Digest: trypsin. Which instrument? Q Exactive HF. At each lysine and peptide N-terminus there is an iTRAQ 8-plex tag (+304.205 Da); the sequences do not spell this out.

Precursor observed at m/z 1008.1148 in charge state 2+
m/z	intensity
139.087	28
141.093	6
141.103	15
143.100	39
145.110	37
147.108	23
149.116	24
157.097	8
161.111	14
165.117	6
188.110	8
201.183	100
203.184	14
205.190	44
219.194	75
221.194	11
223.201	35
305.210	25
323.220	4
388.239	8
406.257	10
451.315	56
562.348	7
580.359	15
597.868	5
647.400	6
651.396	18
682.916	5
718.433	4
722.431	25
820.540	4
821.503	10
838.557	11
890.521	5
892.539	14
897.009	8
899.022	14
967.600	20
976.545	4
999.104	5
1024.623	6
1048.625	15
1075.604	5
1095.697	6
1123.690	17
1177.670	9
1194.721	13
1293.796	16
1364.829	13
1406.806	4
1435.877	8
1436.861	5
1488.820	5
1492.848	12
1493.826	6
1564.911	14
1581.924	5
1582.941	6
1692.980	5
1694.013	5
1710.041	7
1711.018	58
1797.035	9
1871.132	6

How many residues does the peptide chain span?
11 residues.

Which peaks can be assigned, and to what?
305.21 is cleaved tag; 406.26 is b1; 451.32 is y1; 562.35 is b5 2+; 580.36 is y2; 597.87 is b6 2+; 647.40 is b7 2+; 651.40 is y3; 682.92 is b8 2+; 718.43 is b9 2+; 722.43 is y4; 820.54 is b2-H2O; 821.50 is y5; 838.56 is b2; 892.54 is y6; 967.60 is b3; 999.10 is precursor-H2O 2+; 1024.62 is b4; 1048.63 is y8; 1095.70 is a5; 1123.69 is b5; 1177.67 is y9; 1194.72 is b6; 1293.80 is b7; 1364.83 is b8; 1435.88 is b9; 1564.91 is b10

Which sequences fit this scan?
TKEGVAVAAEK
Confidence in the match: 99%
Competing matches: -

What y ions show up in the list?
y1, y2, y3, y4, y5, y6, y8 and y9.

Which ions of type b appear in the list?
b1, b2, b3, b4, b5, b6, b7, b8, b9 and b10.